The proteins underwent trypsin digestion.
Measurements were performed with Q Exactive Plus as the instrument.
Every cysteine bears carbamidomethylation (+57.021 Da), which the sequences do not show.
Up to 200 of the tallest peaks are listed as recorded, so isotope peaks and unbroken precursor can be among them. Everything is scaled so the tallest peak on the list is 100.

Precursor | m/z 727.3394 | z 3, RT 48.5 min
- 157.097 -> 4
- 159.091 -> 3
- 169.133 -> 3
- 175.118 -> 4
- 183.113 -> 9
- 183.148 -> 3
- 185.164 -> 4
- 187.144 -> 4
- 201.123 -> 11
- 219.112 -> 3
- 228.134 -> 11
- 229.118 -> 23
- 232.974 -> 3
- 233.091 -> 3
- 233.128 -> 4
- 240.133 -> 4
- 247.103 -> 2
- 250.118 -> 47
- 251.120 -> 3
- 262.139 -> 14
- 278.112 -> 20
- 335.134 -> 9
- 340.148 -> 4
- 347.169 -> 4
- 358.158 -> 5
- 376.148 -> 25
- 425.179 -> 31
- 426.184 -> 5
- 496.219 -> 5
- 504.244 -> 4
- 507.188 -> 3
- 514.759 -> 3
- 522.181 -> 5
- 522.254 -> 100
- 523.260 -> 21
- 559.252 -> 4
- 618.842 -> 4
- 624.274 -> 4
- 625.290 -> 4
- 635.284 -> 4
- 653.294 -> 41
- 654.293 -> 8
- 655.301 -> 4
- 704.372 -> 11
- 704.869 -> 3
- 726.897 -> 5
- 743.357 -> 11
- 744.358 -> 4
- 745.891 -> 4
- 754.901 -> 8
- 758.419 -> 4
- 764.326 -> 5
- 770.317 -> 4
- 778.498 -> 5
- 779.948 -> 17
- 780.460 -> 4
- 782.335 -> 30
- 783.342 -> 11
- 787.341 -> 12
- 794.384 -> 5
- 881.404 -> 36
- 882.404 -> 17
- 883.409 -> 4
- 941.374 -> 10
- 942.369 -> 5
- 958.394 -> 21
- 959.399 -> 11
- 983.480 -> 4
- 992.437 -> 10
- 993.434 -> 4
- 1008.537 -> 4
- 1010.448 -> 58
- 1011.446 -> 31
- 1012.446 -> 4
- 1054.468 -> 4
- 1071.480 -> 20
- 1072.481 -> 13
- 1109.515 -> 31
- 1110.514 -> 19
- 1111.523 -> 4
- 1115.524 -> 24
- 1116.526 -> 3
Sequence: NYFAQYGNIVEVEMPYDK 99%
PTMs: none
Chemical formula: C100H142N22O31S
Theoretical neutral mass: 2178.9932 Da
Mass error: +1.4 ppm
Share of listed intensity explained: 81%
Neutral mass: 2178.996 Da
Order not fixed by the main ion series: N1-Y2, G7-N8, P15-Y16, D17-K18
Marked peaks:
  201.123 int VE-CO
  219.112 int FA
  228.134 int NI
  229.118 int VE
  250.118 a2
  251.120 a2 iso1
  262.139 y2
  278.112 b2
  335.134 int YGN
  340.148 int EVE-H2O
  347.169 int FAQ
  358.158 int EVE
  376.148 int PYD
  425.179 b3
  426.184 b3 iso1
  496.219 b4
  504.244 y4-H2O
  507.188 int MPYD
  522.254 y4
  523.260 y4 iso1
  624.274 b5
  635.284 y5-H2O
  653.294 y5
  654.293 y5 iso1
  655.301 y5 iso2
  764.326 y6-H2O
  770.317 b6-NH3
  782.335 y6
  783.342 y6 iso1
  787.341 b6
  881.404 y7
  882.404 y7 iso1
  883.409 y7 iso2
  941.374 b8-NH3
  942.369 b8-NH3 iso1
  958.394 b8
  959.399 b8 iso1
  992.437 y8-H2O
  993.434 y8-H2O iso1
  1010.448 y8
  1011.446 y8 iso1
  1012.446 y8 iso2
  1054.468 b9-NH3
  1071.480 b9
  1072.481 b9 iso1
  1109.515 y9
  1110.514 y9 iso1
  1111.523 y9 iso2